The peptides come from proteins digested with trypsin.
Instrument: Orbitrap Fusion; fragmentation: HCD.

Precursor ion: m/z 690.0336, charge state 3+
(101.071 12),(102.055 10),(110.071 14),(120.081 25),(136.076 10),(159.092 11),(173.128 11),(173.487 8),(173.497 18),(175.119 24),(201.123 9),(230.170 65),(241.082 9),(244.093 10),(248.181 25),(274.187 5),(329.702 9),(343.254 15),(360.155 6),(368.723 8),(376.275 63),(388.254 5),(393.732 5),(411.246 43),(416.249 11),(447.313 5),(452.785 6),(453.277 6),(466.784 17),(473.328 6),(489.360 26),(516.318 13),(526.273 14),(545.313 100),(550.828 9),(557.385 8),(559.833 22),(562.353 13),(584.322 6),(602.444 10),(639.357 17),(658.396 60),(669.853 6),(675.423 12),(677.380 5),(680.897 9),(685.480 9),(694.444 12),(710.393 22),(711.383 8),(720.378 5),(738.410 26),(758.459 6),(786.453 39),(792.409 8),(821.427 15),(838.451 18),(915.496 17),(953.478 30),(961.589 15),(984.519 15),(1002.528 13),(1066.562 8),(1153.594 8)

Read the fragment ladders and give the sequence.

Converting the precursor at m/z 690.0336 (3+) to neutral mass gives 2067.079 Da.

Stepping through the y ions from the C-terminus, beginning from water plus a proton (19.018):
y1 175.119: +156.101 = R
y2 274.187: +99.068 = V
y3 411.246: +137.059 = H
y4 526.273: +115.027 = D
y5 639.357: +113.084 = L/I
y6 710.393: +71.036 = A
y7 838.451: +128.058 = Q
y8 953.478: +115.027 = D
y9 1066.562: +113.084 = L/I
y10 1153.594: +87.032 = S
Delta mass, final y ion to intact peptide (MH+): 914.49 = a gap (residues unknown)

b ladder, read from the N-terminal end, beginning with a proton (1.007):
b1 343.254: +342.247 = L/I with the terminal +229.16
b3 545.313: +202.059 = a gap that may be A + M, or D + S (this step gives no order)
b4 658.396: +113.083 = L/I
b5 786.453: +128.057 = Q
b6 915.496: +129.043 = E
b7 1002.528: +87.032 = S

Sequence with mass gaps: [TMT6plex]-L[202.059]LQESLDQALDHVR. L is written for L/I.

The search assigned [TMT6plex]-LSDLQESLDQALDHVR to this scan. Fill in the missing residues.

Gap 202.059 -> SD (202.059)
Total: 2067.080 Da calculated, 2067.079 Da from the precursor.

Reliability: 99%
Fragment assignments: 175.12 = y1, 274.19 = y2, 411.25 = y3, 526.27 = y4, 639.36 = y5, 710.39 = y6, 838.45 = y7, 953.48 = y8, 1066.56 = y9, 1153.59 = y10, 343.25 = b1, 545.31 = b3, 658.40 = b4, 786.45 = b5, 915.50 = b6, 1002.53 = b7, 821.43 = y7-NH3, 984.52 = b7-H2O, 758.46 = a5, 173.13 = SL-CO internal, 201.12 = SL internal, 244.09 = DQ internal, 101.07 = imm. Q, 102.06 = imm. E, 110.07 = imm. H, 230.17 = intact tag